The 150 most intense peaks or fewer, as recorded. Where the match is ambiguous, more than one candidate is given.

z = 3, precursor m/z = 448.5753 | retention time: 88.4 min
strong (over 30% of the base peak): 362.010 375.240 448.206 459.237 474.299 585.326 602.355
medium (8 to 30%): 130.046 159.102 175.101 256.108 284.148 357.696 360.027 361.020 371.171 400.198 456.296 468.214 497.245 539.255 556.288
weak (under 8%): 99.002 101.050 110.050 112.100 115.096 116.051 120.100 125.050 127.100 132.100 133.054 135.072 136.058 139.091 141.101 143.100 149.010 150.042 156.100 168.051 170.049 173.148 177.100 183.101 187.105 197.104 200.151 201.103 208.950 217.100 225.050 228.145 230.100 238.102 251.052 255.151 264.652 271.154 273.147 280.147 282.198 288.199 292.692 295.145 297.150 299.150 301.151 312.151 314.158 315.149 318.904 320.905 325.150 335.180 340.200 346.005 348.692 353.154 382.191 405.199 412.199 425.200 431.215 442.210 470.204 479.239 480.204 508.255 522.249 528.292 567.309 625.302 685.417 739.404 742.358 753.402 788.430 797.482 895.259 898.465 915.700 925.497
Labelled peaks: y(4) 474.299, y(5) 602.355, y(5)-NH3 585.326, y(3) 375.240, b(3) 459.237, b(4) 556.288, y(4)-H2O 456.296, b(4)-NH3 539.255, b(3)-NH3 442.210, int. VS 187.105, y(6) 788.430, y(2) 288.199, b(5) 742.358
Candidates:
- [+57.0215]-SKWPWQVSLR	65%
- SK[+57.0215]WPWQVSLR	5%
- something else	30%

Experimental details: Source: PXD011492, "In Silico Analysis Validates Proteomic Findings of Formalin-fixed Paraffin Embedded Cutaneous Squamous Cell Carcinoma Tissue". The sample was prepared from Homo sapiens. Peptides were produced with trypsin as the protease. Instrument of acquisition: LTQ Orbitrap.